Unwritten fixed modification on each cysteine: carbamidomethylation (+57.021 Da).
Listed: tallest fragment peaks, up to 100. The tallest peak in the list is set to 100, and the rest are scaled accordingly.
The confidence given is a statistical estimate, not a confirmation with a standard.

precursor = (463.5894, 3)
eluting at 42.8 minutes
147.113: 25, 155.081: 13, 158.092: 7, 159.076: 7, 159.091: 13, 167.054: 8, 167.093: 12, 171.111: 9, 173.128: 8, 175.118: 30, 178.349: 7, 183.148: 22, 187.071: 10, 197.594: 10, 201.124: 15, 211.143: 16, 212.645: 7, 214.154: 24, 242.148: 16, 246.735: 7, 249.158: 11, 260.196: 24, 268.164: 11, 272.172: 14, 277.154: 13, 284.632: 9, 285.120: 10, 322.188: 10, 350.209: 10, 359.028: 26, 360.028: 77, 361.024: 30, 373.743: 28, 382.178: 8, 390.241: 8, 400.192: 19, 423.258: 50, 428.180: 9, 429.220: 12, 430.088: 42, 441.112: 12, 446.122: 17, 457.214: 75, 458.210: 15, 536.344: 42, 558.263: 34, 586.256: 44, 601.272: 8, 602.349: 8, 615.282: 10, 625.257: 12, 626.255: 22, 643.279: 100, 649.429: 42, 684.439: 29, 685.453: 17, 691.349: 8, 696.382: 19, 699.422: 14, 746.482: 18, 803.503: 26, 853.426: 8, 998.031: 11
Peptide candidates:
1) RENGEGPLIYLK, probability 99%
Calculated monoisotopic mass: 1387.7460 Da
Precursor mass error: +0.3 ppm
Cleavages seen: 9 of 11
Assignments:
643.279 b6
457.214 b4
423.258 y3
586.256 b5
536.344 y4
649.429 y5
558.263 a5
373.743 y6++
803.503 y7
147.113 y1
260.196 y2
626.255 b6-NH3
183.148 internal-PL-CO
400.192 b3
746.482 y6
211.143 internal-PL
277.154 internal-IY
155.081 internal-GP
429.220 a4
249.158 internal-IY-CO
268.164 internal-GPL
615.282 a6
187.071 internal-GE
285.120 b5-NH3++
390.241 internal-LIY
853.426 b8
382.178 b3-H2O
159.076 internal-GE-CO

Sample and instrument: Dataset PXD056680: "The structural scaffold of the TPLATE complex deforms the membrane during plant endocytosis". Taxonomy: Arabidopsis thaliana. Protein digestion was performed with trypsin.